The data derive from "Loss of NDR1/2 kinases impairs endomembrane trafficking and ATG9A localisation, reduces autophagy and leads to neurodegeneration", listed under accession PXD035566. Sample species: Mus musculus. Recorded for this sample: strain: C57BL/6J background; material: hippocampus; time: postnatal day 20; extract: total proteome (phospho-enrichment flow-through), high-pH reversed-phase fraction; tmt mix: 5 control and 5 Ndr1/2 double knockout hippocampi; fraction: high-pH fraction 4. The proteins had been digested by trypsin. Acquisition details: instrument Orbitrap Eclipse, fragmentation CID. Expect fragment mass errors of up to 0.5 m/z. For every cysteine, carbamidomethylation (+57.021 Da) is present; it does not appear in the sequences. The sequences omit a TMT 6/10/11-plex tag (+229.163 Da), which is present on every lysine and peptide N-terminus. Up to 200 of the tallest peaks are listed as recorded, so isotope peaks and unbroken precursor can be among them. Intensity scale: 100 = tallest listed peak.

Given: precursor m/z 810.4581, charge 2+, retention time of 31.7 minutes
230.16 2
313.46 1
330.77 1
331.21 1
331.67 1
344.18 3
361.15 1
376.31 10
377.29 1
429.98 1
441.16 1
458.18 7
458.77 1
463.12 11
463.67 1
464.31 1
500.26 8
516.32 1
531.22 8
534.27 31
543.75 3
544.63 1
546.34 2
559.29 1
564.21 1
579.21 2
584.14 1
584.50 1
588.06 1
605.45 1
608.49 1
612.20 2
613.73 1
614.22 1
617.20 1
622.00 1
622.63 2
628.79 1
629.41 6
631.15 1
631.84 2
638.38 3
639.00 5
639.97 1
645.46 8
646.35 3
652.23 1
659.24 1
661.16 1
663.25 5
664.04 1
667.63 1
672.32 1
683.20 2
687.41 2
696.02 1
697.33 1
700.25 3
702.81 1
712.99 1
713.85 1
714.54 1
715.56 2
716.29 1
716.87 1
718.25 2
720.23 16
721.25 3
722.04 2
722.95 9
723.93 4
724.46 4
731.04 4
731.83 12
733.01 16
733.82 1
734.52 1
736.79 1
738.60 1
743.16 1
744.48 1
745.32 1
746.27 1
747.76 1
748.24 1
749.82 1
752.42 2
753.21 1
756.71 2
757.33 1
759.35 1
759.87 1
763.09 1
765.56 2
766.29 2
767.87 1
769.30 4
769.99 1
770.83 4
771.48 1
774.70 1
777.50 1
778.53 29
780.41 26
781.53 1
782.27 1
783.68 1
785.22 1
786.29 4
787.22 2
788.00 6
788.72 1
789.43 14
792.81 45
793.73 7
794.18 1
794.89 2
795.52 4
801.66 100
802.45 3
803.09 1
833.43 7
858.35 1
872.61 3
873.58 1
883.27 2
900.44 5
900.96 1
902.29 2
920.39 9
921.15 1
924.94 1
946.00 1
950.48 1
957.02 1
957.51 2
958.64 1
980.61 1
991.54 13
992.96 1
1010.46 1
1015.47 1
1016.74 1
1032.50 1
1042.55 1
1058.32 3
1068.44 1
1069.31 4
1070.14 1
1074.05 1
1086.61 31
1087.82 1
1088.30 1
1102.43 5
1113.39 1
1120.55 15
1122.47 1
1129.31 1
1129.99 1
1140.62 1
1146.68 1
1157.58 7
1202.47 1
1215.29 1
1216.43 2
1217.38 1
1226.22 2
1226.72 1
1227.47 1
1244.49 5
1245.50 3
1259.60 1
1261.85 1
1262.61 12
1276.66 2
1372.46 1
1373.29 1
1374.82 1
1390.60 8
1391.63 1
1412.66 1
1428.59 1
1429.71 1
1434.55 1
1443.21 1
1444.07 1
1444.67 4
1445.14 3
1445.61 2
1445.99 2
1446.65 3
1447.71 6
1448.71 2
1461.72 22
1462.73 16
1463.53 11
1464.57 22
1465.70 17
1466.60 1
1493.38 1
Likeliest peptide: NREASLGEASK - secure
Modifications: only the fixed ones
Elemental formula: C62[13C]8H120N18[15N]2O23
Theoretical neutral mass: 1618.9044 Da
Precursor error: -1.7 ppm
Intensity explained: 40%
Source protein: Spectrin beta chain, non-erythrocytic 1 (Sptbn1, Q62261)
Location: 1053-1063
Measured neutral mass: 1618.902 Da
Order not shown by the fragments: none
Ions assigned:
| m/z | ion |
|---|---|
| 801.66 | prec-18(2+) |
| 534.27 | y3 |
| 1086.61 | b8 |
| 720.23 | y5 |
| 1120.55 | y9 |
| 991.54 | y8 |
| 463.12 | y2 |
| 376.31 | y1 |
| 920.39 | y7 |
| 500.26 | b2 |
| 645.46 | y4-18 |
| 1157.58 | b9 |
| 833.43 | y6 |
| 629.41 | b3 |
| 900.44 | b6 |
| 1244.49 | b10 |
| 639.00 | y10(2+) |
| 1102.43 | y9-18 |
| 663.25 | y4 |
| 769.30 | b5-18 |
| 1245.50 | b10+i |
| 700.25 | b4 |
| 344.18 | b1 |
| 721.25 | y5+i |
| 957.51 | b7 |
| 1276.66 | y10 |
| 612.20 | b3-17 |
| 958.64 | b7+i |
| 377.29 | y1+i |